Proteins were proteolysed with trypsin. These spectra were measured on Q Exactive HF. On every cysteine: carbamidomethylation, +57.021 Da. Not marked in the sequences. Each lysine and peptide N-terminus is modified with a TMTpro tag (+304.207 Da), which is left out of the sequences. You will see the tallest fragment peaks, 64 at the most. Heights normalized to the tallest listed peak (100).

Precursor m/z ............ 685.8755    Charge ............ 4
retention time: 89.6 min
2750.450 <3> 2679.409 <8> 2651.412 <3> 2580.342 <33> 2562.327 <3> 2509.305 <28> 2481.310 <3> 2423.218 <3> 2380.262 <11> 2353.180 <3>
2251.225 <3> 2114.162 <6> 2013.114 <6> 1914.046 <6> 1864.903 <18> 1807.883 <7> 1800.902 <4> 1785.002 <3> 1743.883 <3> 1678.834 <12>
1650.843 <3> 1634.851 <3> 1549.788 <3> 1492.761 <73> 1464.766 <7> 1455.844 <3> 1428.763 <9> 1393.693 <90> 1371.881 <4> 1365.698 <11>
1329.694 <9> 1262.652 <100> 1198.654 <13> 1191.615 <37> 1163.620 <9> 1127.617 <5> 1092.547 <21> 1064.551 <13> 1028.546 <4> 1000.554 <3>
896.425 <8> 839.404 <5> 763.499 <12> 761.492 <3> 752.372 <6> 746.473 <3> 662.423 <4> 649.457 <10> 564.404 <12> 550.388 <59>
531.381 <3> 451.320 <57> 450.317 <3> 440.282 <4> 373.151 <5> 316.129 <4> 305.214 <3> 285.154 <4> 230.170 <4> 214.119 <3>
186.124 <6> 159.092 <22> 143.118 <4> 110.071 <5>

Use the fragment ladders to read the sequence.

The precursor ion (m/z 685.8755, charge 4+) has a neutral mass of 2739.473 Da.

y series, C-terminal end first, starting from the mass of water plus a proton (19.018):
y1 451.320: +432.302 = K(+304.21)
y2 550.388: +99.068 = V
y3 649.457: +99.069 = V
y4 763.499: +114.042 = N
From the last y ion to the intact peptide (MH+): 1976.98 = an unresolved gap

With a proton (1.007) as the starting point, the b ladder from the N-terminus reads:
b(n) 752.372: +751.365 = an unresolved gap
b(n) 839.404: +87.032 = S
b(n) 896.425: +57.021 = G
b(n) 1092.547: +196.122 = possibly P + V
b(n) 1191.615: +99.068 = V
b(n) 1262.652: +71.037 = A
b(n) 1393.693: +131.041 = M
b(n) 1492.761: +99.068 = V
b(n) 1678.834: +186.073 = W
b(n) 1807.883: +129.049 = E
b(n) 1864.903: +57.020 = G

b 1864.903 plus y 763.499 differs from the neutral mass plus two protons by 113.09 = L/I

These singly charged ions give only part of the sequence: [751.365]SG[196.122]VAMVWEGLNVVK. L is written for L/I.

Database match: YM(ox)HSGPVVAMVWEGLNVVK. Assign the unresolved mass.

751.365 = (tmtpro)-YM(ox)H (calculated 751.365)
196.122 = PV (calculated 196.121)
Total: 2739.474 Da calculated, 2739.473 Da from the precursor.

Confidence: 99%
Peak annotations: b9 (1262.65), b10 (1393.69), b11 (1492.76), y2 (550.39), y1 (451.32), b8 (1191.62), imm W (159.09), b7 (1092.55), b14 (1864.90), a7 (1064.55), b9-CH4SO (1198.65), b12 (1678.83), y4 (763.50), a10 (1365.70), y3 (649.46), a8 (1163.62), b10-CH4SO (1329.69), b11-CH4SO (1428.76), b5 (896.43), b13 (1807.88), a11 (1464.77), b3 (752.37), int. NV-CO (186.12), imm H (110.07), int. WEG (373.15), b4 (839.40), b8-CH4SO (1127.62), int. GLN (285.15), int. WE (316.13), b14-CH4SO (1800.90), a1 (440.28), b7-CH4SO (1028.55), a12 (1650.84), cleaved tag (305.21), int. NV (214.12), b13-CH4SO (1743.88), y4-NH3 (746.47)